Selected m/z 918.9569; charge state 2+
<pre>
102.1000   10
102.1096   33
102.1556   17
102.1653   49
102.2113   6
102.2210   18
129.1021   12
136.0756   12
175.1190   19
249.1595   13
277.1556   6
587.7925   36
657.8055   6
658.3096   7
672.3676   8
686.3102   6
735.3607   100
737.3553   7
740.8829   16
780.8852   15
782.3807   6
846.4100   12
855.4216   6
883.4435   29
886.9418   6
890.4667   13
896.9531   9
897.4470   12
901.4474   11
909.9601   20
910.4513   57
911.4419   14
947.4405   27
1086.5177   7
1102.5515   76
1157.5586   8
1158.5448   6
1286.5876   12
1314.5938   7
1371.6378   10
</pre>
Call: IYGTVEARPDWC(+71.04)ISR 35%; another sequence or form 65%
Peak identities: 175.1190 y1 | 735.3607 y5 | 947.4405 y7 | 587.7925 y9^2 | 780.8852 y13^2 | 277.1556 b2 | 890.4667 b8 | 1102.5515 b10 | 1086.5177 y8-NH3 | 1157.5586 y9-NH3 | 1286.5876 y10-NH3 | 249.1595 a2 | 909.9601 p-H2O^2 | 910.4513 p-NH3^2 | 136.0756 immonium Y

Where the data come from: The material is from Akkermansia muciniphila ATCC BAA-835. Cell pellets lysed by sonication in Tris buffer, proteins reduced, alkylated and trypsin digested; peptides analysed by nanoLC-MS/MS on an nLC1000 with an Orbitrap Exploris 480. Experimental condition: strain: MucT (ATCC BAA-835); material: cells; medium: basal medium; treatment: vehicle control; time: 21 h. The protein sample was treated with trypsin for digestion. For these measurements the instrument was Orbitrap Exploris 480 and fragmentation was done by HCD.